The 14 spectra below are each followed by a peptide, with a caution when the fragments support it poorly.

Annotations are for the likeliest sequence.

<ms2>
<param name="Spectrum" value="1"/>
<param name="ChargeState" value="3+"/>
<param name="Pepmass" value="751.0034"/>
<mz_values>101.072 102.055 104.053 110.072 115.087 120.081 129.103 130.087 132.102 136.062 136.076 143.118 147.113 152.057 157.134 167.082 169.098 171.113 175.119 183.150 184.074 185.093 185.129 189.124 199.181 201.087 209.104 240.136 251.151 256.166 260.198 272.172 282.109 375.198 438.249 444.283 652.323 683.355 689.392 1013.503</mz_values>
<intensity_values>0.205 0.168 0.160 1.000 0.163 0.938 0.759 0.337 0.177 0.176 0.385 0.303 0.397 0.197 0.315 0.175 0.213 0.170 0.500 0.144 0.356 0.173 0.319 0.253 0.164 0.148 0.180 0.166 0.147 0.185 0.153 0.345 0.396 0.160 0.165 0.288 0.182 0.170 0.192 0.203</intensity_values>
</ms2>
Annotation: y1 = 147.113; y2 = 260.198; y4 = 444.283; y7 = 689.392; y1-H2O = 129.103; y1-NH3 = 130.087; b2-H3PO4 = 167.082; b3-H3PO4 = 282.109; imm. M = 104.053; imm. H = 110.072; imm. Y = 136.076
Likeliest peptide: S[Phospho]PDAHADLYM[Oxidation]HNLSASPSLK at M+1 (0.50); else SPDAHADLYM[Oxidation]HNLS[Phospho]ASPSLK at M+1 (0.15); else SPDAHADLYM[Oxidation]HNLSAS[Phospho]PSLK at M+1 (0.10); else SPDAHADLY[Phospho]M[Oxidation]HNLSASPSLK at M+1 (0.05)

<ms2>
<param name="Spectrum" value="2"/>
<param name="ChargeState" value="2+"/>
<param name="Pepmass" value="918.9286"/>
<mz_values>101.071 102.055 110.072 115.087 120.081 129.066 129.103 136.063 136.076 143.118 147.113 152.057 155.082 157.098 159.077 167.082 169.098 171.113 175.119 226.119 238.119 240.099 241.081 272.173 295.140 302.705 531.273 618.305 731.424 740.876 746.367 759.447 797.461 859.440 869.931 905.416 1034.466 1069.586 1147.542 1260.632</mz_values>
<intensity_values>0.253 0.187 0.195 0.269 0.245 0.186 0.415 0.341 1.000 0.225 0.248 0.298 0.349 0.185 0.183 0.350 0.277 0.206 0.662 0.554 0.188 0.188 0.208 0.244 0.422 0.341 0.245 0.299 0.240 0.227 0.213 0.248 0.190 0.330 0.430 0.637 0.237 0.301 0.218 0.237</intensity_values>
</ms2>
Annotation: y1 = 175.119; y4 = 531.273; y5 = 618.305; y6 = 746.367; y7 = 859.440; y9 = 1069.586; b2 = 171.113; y14-H3PO4++ = 740.876; a2 = 143.118; imm. Q = 101.071
Likeliest peptide: AVSPGMGS[Phospho]PILQSPMQR at M+1 (0.90)
Chemical formula: C74H127N22O26PS2
Monoisotopic mass: 1834.8471 Da

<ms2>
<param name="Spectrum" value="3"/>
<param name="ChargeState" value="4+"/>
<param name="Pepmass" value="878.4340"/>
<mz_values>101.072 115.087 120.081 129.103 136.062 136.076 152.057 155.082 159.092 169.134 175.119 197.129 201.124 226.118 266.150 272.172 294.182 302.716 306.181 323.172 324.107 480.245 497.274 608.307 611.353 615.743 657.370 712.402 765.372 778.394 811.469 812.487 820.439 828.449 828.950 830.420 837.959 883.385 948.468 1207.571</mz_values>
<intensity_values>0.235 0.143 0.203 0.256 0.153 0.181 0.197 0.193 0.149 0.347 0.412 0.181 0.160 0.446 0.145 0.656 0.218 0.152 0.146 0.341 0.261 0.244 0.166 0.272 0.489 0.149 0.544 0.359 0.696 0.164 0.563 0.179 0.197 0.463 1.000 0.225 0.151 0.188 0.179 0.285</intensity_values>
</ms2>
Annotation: y1 = 175.119; y2 = 272.172; y5 = 611.353; y5++ = 306.181; y6 = 712.402; y7 = 811.469; y4-NH3 = 497.274; b2-NH3 = 226.118; internal-PAP = 266.150; internal-PPV = 294.182; internal-PPVAD = 480.245; internal-PPVADQ = 608.307; imm. Q = 101.072
Likeliest peptide: KNS[Phospho]ILTQNEPQRAPS[Phospho]PAPPVADQVVTPIEPR at M+1 (0.25); else KNSILT[Phospho]QNEPQRAPS[Phospho]PAPPVADQVVTPIEPR at M+1 (0.20); else KNS[Phospho]ILT[Phospho]QNEPQRAPSPAPPVADQVVTPIEPR at M+1 (0.05)

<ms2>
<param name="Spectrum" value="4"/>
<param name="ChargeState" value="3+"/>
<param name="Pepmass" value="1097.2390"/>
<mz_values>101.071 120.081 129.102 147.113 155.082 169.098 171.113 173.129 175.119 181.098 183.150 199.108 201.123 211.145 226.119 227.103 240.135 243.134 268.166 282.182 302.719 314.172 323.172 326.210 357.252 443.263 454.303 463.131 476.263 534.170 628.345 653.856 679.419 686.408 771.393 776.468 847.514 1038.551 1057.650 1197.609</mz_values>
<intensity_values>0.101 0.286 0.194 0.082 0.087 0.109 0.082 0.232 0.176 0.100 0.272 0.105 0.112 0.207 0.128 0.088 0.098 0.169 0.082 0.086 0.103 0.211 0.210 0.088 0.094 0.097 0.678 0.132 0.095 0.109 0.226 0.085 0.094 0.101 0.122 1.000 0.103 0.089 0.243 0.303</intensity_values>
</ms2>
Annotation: y1 = 147.113; y3 = 357.252; y4 = 454.303; y6 = 679.419; y7 = 776.468; y8 = 847.514; y10 = 1057.650; b2 = 243.134; b3 = 314.172; b7 = 771.393; b10 = 1038.551; y1-H2O = 129.102; internal-GP = 155.082; internal-AP = 169.098; internal-AV = 171.113; internal-TP-H2O = 181.098; internal-PL-CO = 183.150; internal-TP = 199.108; internal-PL = 211.145; internal-PQ = 226.119; internal-PLG = 268.166; internal-PLA = 282.182; internal-PPQ = 323.172; imm. Q = 101.071
Likeliest peptide: LEAVKDDPLGPLGASTPTATDT[Phospho]PLAPPQPPLK at M+2 (0.40); else LEAVKDDPLGPLGAST[Phospho]PTATDTPLAPPQPPLK at M+2 (0.25); else LEAVKDDPLGPLGASTPTAT[Phospho]DTPLAPPQPPLK at M+2 (0.10); else LEAVKDDPLGPLGAS[Phospho]TPTATDTPLAPPQPPLK at M+2 (0.10)

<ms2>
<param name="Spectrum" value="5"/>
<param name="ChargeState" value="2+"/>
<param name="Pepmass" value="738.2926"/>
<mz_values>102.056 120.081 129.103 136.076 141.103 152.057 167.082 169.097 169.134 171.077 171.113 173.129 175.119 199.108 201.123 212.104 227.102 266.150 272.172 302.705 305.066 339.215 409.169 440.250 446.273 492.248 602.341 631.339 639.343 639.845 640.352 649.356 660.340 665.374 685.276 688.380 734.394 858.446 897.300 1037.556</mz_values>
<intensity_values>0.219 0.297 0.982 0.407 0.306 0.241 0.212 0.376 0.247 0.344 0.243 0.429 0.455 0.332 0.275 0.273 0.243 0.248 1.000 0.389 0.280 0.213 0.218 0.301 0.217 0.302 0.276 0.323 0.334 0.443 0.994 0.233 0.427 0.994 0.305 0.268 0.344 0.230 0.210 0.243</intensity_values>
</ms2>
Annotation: b2 = 305.066; b7 = 897.300; b4-H3PO4 = 409.169; b6-H3PO4 = 685.276; imm. E = 102.056; imm. F = 120.081
Likeliest peptide: S[Phospho]HMAFENTSTSIA (0.75)

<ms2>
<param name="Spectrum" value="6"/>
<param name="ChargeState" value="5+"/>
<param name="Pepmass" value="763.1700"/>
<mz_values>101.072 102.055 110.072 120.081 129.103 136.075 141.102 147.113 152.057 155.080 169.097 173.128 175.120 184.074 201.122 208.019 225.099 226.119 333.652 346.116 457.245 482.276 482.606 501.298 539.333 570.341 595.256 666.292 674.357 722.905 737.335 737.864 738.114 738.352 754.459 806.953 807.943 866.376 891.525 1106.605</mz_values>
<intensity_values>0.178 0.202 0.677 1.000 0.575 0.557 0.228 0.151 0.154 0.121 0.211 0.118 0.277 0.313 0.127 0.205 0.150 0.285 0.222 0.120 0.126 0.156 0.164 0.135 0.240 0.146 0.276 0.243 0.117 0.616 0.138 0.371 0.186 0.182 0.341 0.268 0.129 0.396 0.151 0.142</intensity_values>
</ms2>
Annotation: y1 = 147.113; y5 = 501.298; y7 = 754.459; y8 = 891.525; y10 = 1106.605; y13++ = 722.905; y13+++ = 482.276; y15++ = 806.953; b2 = 225.099; b6 = 595.256; b7 = 666.292; b7++ = 333.652; b8 = 737.335; b9 = 866.376; y1-H2O = 129.103; internal-PA-CO = 141.102; internal-PG = 155.080; internal-PA = 169.097; internal-LS-CO = 173.128; internal-LS = 201.122; internal-PQ = 226.119; internal-QLSQ = 457.245; imm. Q = 101.072; imm. E = 102.055; imm. H = 110.072; imm. Y = 136.075; y13+++ isotope = 482.606
Likeliest peptide: SHAGQNAAELPNS[Phospho]PQHDTYVPAPQLSQHPRPGISK at M+2 (0.55); else SHAGQNAAELPNSPQHDTY[Phospho]VPAPQLSQHPRPGISK at M+2 (0.25); else SHAGQNAAELPNSPQHDT[Phospho]YVPAPQLSQHPRPGISK at M+2 (0.05)

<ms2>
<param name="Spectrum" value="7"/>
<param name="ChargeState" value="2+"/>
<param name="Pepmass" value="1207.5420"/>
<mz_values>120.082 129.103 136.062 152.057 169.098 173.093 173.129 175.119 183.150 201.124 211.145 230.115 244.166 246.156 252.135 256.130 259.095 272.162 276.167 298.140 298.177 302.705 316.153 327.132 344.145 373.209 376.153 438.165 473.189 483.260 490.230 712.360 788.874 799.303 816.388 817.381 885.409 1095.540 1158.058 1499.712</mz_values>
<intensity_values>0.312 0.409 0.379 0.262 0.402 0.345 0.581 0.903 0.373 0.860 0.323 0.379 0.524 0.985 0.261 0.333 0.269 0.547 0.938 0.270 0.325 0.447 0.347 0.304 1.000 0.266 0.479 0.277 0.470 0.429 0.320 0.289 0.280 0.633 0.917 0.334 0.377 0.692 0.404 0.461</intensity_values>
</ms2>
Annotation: y1 = 175.119; y2 = 246.156; y4 = 490.230; y7 = 816.388; b2 = 201.124; b3 = 272.162; b4 = 373.209; y8-H3PO4 = 885.409; y10-H3PO4 = 1095.540; b15-H3PO4 = 1499.712; a2 = 173.129; a3 = 244.166; precursor-H3PO4++ = 1158.058; internal-AT = 173.093; internal-PL-CO = 183.150; internal-PL = 211.145; internal-TQ = 230.115; internal-PLS = 298.177; internal-PLSAN = 483.260
Likeliest peptide: SIATPLSANPTS[Phospho]PIS[Phospho]PTQEDAR at M+1 (0.70); else SIATPLSANPT[Phospho]SPIS[Phospho]PTQEDAR at M+1 (0.10); else SIATPLS[Phospho]ANPTSPIS[Phospho]PTQEDAR at M+1 (0.05)

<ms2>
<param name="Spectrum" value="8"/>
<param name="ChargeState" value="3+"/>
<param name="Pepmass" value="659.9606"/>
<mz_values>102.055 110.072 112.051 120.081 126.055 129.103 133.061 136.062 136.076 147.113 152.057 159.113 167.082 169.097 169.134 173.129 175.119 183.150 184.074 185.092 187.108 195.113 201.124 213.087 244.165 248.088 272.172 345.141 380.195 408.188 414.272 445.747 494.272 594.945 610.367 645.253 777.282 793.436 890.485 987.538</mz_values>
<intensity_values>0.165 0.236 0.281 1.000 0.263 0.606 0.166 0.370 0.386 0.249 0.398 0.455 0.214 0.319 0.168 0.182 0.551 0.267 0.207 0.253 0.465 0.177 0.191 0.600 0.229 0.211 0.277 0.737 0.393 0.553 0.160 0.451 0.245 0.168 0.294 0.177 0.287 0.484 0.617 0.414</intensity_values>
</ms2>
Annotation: y1 = 175.119; y7 = 793.436; y8 = 890.485; y8++ = 445.747; y9 = 987.538; y9++ = 494.272; imm. H = 110.072; imm. F = 120.081
Likeliest peptide: S[Phospho]STM[Oxidation]GADFPPPPSPHSLR at M+1 (0.25); else SS[Phospho]TM[Oxidation]GADFPPPPSPHSLR at M+1 (0.20); else SST[Phospho]M[Oxidation]GADFPPPPSPHSLR at M+1 (0.15)

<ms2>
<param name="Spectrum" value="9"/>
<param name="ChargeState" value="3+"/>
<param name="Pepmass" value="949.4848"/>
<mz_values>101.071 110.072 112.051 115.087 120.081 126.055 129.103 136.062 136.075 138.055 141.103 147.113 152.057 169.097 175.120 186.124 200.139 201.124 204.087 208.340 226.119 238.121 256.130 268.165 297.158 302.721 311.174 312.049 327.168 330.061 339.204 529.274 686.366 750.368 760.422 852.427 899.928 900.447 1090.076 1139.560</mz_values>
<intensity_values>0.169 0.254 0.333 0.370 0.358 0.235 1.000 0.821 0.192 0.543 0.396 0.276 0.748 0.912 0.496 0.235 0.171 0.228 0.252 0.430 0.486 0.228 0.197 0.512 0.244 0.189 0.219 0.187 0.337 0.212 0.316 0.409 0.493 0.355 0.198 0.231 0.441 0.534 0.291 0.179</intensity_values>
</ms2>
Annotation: y1 = 147.113; y8 = 760.422; b3 = 256.130; b4 = 327.168; y1-H2O = 129.103; y2-H2O = 200.139; y2-NH3 = 201.124; y22-H3PO4++ = 1090.076; b3-H2O = 238.121; imm. Q = 101.071
Likeliest peptide: ASPAVAAPQANGVTTLSRPQS[Phospho]PASVTSAK at M+2 (0.40); else ASPAVAAPQANGVTTLS[Phospho]RPQSPASVTSAK at M+2 (0.10)

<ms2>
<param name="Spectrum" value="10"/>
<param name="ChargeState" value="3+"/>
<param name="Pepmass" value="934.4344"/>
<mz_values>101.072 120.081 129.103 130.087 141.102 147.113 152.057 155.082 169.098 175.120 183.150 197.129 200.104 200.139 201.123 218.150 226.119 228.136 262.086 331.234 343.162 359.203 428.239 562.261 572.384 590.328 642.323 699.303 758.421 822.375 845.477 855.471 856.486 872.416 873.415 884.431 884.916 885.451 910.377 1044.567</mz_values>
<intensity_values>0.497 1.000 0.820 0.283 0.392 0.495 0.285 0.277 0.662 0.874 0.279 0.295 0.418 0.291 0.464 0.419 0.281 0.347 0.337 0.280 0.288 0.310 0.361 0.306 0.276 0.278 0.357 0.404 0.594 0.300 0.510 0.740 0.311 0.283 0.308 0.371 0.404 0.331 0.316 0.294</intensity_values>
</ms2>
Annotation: y1 = 147.113; y2 = 218.150; y8 = 758.421; y9 = 855.471; y9++ = 428.239; y1-H2O = 129.103; y1-NH3 = 130.087; y2-H2O = 200.139; y2-NH3 = 201.123; y7-NH3 = 642.323; imm. F = 120.081
Likeliest peptide: MPGDNPY[Phospho]KSPSFTSTAKGPVVNGNGAK (0.25)

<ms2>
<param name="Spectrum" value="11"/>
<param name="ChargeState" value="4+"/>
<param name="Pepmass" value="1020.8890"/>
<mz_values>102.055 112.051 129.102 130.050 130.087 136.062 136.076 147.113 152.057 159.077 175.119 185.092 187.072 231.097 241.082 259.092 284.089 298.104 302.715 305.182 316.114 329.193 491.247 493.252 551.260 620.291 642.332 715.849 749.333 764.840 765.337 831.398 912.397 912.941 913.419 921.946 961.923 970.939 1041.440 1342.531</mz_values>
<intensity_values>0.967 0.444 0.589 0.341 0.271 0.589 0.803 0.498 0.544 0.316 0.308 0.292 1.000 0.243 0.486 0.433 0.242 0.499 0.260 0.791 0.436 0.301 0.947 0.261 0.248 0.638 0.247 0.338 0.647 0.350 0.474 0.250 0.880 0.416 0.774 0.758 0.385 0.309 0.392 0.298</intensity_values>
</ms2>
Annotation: y1 = 147.113; y3 = 305.182; y5 = 491.247; y6 = 620.291; y7 = 749.333; y8 = 912.397; y9 = 1041.440; y12 = 1342.531; b2 = 231.097; y1-H2O = 129.102; y1-NH3 = 130.087; a1 = 102.055; internal-GEE-H2O = 298.104; internal-GEE = 316.114; imm. Y = 136.076
Likeliest peptide: ETPTS[Phospho]HQPEAQDDVSM[Oxidation]ADAGEEGEEGDEEYEEGEGTK at M+2 (0.45); else ETPT[Phospho]SHQPEAQDDVSM[Oxidation]ADAGEEGEEGDEEYEEGEGTK at M+2 (0.30); else ETPTSHQPEAQDDVS[Phospho]M[Oxidation]ADAGEEGEEGDEEYEEGEGTK at M+2 (0.10); else ET[Phospho]PTSHQPEAQDDVSM[Oxidation]ADAGEEGEEGDEEYEEGEGTK at M+2 (0.05)

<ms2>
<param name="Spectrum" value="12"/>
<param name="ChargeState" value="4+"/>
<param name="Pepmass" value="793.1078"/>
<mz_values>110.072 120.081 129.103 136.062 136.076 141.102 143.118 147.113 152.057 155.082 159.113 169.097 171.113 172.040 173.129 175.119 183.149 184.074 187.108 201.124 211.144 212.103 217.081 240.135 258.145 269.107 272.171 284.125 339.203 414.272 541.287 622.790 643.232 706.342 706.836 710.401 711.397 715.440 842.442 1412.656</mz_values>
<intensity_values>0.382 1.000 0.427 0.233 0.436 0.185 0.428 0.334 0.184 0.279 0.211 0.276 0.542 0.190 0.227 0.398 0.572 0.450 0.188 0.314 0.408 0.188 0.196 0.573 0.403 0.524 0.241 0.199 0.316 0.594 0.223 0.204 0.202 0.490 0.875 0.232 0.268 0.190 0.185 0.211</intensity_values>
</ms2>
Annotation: y1 = 147.113; y4 = 414.272; y7 = 715.440; b2 = 269.107; y1-H2O = 129.103; b12-H2O++ = 643.232; internal-TVG-H2O = 240.135; internal-TVG = 258.145; imm. H = 110.072; imm. F = 120.081
Likeliest peptide: MHTS[Phospho]PPHSSSSSLSTVDTANDSFTTVGPLK at M+1 (0.20); else MHTS[Phospho]PPHSSSSSLSTVDTAN[Deamidated]DSFTTVGPLK (0.15)

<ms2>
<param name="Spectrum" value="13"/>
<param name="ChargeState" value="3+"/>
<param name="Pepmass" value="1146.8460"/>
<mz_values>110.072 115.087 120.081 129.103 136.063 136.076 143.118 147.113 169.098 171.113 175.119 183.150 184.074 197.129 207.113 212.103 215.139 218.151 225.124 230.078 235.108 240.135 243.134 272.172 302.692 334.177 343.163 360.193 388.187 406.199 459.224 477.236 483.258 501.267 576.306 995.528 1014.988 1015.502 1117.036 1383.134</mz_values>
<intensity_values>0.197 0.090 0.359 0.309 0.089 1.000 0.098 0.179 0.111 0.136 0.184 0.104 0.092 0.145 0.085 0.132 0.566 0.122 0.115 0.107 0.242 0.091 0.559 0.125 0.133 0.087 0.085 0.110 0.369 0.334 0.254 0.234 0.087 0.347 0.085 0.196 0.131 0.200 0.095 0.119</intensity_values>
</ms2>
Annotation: y1 = 147.113; y2 = 218.151; y5 = 501.267; b2 = 243.134; b3 = 406.199; b4 = 477.236; b5 = 576.306; y1-H2O = 129.103; y5-H2O = 483.258; y10-H3PO4 = 995.528; y19-H3PO4++ = 1014.988; y21-H3PO4++ = 1117.036; b2-H2O = 225.124; b3-H2O = 388.187; b4-H2O = 459.224; a2 = 215.139; internal-AV-CO = 143.118; internal-PA = 169.098; internal-AV = 171.113; internal-YA-CO = 207.113; internal-PN = 212.103; internal-ND = 230.078; internal-YA = 235.108; internal-YAV = 334.177; internal-DLN = 343.163; imm. H = 110.072; imm. F = 120.081; imm. Y = 136.076
Likeliest peptide: ELYAVATDEDGFPNHDLNDLDTRPAS[Phospho]PGEAK at M+1 (0.85); else ELYAVATDEDGFPNHDLNDLDT[Phospho]RPASPGEAK at M+1 (0.05)
Chemical formula: C144H218N39O57P
Monoisotopic mass: 3436.5096 Da

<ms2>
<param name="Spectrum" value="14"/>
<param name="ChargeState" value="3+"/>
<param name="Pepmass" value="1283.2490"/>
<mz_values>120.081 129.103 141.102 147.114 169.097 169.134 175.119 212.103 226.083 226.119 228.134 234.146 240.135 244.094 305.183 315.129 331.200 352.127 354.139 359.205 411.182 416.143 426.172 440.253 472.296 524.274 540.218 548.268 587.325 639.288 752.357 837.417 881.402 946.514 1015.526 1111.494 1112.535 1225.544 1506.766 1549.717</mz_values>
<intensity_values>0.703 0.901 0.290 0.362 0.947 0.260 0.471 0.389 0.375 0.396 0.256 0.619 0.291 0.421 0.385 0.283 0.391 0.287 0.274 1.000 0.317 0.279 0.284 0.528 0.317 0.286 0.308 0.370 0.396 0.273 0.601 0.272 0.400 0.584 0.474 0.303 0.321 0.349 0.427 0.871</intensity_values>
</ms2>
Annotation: y1 = 147.114; y2 = 234.146; y3 = 305.183; y5 = 548.268; y7 = 752.357; y8 = 881.402; y10 = 1111.494; y11 = 1225.544; y14 = 1549.717; y1-H2O = 129.103; b3-H2O = 244.094; b4-H2O = 315.129; internal-GGP = 212.103; internal-LGG = 228.134; internal-PVDK = 440.253; internal-PVDKF = 587.325; imm. F = 120.081
Likeliest peptide: SSSAGGGGGNVQFGGPLGGS[Phospho]PVDKFPNLNTEEGFNEASK at M+1 (0.45)

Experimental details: The sample is from Neurospora crassa. Mycelia lysed, reduced, alkylated, trypsin digested, C18 desalted; 200 µg peptides enriched for phosphopeptides by Fe3+-NTA IMAC; label-free LC-MS/MS on Q Exactive (HF) for global and phospho-proteome. Proteins were cut into peptides with trypsin.